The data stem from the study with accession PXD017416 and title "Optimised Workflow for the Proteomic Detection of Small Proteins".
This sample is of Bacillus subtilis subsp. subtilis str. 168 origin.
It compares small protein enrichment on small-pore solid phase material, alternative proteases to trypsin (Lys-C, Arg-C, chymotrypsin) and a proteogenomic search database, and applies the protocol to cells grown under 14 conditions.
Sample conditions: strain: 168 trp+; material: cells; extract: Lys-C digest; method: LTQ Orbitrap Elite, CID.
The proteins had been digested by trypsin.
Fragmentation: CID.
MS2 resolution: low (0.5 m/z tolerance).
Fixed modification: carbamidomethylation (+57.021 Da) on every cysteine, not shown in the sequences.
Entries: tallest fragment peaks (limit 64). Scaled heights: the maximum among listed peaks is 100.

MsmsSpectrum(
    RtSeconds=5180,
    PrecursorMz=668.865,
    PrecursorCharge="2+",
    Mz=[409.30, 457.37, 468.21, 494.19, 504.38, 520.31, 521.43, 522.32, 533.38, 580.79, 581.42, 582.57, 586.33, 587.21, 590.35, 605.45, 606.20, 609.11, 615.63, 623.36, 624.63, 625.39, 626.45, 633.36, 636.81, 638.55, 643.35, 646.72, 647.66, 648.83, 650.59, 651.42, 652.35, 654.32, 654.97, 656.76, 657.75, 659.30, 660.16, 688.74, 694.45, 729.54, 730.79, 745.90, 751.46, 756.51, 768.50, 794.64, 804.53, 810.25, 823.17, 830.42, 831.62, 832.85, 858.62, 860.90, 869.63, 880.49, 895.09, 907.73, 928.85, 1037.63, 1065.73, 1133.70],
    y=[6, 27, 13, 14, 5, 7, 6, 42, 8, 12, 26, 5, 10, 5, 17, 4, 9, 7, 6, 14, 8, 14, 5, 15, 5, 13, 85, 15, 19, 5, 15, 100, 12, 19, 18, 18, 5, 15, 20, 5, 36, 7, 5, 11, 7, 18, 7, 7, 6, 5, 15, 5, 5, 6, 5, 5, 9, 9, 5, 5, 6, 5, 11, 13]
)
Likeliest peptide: (carb)-NNPVLIGEPGVGK [0.90]
Modified residues: carbamylation on the N-terminus; Chemical formula: C58H97N17O19; Theoretical neutral mass: 1335.7147 Da; Matched intensity: 38%; Bond coverage: 8 of 12; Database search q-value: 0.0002; Precursor neutral mass: 1335.715 Da; Order not fixed by the main ion series: P3-V4, P9-V11, G12-K13
Matched peaks: 457.37 = y5, 468.21 = b4, 533.38 = y11++, 581.42 = b5, 582.57 = b5 M+1, 586.33 = y6, 590.35 = y12++, 625.39 = y7-H2O, 643.35 = y7, 660.16 = precursor-H2O++, 694.45 = b6, 751.46 = b7, 756.51 = y8, 869.63 = y9, 880.49 = b8, 1065.73 = y11, 1133.70 = b11